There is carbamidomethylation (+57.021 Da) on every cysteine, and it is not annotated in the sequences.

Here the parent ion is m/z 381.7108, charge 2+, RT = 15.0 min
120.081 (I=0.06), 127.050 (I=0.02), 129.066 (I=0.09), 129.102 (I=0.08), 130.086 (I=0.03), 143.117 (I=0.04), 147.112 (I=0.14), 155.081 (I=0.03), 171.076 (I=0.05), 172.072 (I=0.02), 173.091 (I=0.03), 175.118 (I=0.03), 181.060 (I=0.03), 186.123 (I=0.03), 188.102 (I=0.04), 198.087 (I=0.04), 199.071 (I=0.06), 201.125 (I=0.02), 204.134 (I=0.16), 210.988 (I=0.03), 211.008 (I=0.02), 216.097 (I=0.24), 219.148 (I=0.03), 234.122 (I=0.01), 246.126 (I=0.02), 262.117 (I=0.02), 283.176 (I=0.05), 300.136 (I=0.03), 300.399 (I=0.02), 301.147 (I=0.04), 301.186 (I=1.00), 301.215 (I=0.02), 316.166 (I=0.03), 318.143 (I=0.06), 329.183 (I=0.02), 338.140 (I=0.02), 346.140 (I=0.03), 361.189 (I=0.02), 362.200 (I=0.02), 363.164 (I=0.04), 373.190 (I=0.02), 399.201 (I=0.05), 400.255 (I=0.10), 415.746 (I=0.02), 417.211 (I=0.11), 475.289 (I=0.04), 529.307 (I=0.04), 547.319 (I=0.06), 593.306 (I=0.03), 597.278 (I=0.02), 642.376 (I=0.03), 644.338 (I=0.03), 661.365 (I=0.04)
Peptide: TNFVPGK
Posterior probability: 99%
Competing matches: nothing close
Precursor error: -0.2 ppm
Share of listed intensity explained: 69%
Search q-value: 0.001
Order not shown by the fragments: none
Identified fragments:
120.08  imm(F)
129.10  y1-H2O
130.09  y1-NH3
147.11  y1
155.08  internal PG
186.12  y2-H2O
188.10  a2
198.09  b2-H2O
199.07  b2-NH3
204.13  y2
216.10  b2
234.12  internal NF-CO
262.12  internal NF
283.18  y3-H2O
301.19  y3
346.14  b3-NH3
361.19  internal NFV
363.16  b3
400.26  y4
547.32  y5
644.34  y6-NH3
661.37  y6

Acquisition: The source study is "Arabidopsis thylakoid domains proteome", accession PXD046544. organism=Arabidopsis thaliana. Conditions of this sample: strain: Col-0; genotype: wild type; material: thylakoid stroma lamellae fraction. The protein sample was treated with trypsin for digestion. Setup: Q Exactive, HCD.